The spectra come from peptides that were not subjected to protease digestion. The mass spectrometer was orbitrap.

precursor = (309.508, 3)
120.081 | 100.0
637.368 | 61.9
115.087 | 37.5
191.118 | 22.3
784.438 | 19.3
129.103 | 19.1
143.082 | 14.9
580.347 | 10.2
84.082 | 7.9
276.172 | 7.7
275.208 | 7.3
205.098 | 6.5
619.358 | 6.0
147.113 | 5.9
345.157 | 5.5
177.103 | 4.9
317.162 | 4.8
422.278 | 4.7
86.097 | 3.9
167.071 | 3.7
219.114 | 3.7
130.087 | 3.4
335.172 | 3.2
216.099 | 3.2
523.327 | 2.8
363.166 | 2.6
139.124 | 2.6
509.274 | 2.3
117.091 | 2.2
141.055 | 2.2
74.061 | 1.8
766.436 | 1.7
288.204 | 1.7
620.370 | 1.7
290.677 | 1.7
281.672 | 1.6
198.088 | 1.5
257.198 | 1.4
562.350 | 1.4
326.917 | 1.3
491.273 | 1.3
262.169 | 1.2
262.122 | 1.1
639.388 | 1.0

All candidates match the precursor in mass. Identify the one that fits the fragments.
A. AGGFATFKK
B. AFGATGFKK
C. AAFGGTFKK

Answer: C

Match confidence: 99%
Interpreted peaks:
| m/z | ion |
|---|---|
| 74.061 | y1++ |
| 84.082 | K-NH3 immonium |
| 115.087 | a2 |
| 120.081 | F immonium |
| 129.103 | y1-H2O |
| 130.087 | y1-NH3 |
| 143.082 | b2 |
| 147.113 | y1 |
| 177.103 | int(FG-CO) |
| 191.118 | int(AF-CO) |
| 198.088 | int(GGT-H2O) |
| 205.098 | int(FG) |
| 216.099 | int(GGT) |
| 219.114 | int(AF) |
| 257.198 | y2-H2O |
| 262.122 | int(FGG) |
| 262.169 | y4++ |
| 275.208 | y2 |
| 276.172 | int(FK) |
| 281.672 | y5-H2O++ |
| 290.677 | y5++ |
| 363.166 | int(FGGT) |
| 422.278 | y3 |
| 523.327 | y4 |
| 580.347 | y5 |
| 619.358 | y6-H2O |
| 637.368 | y6 |
| 784.438 | y7 |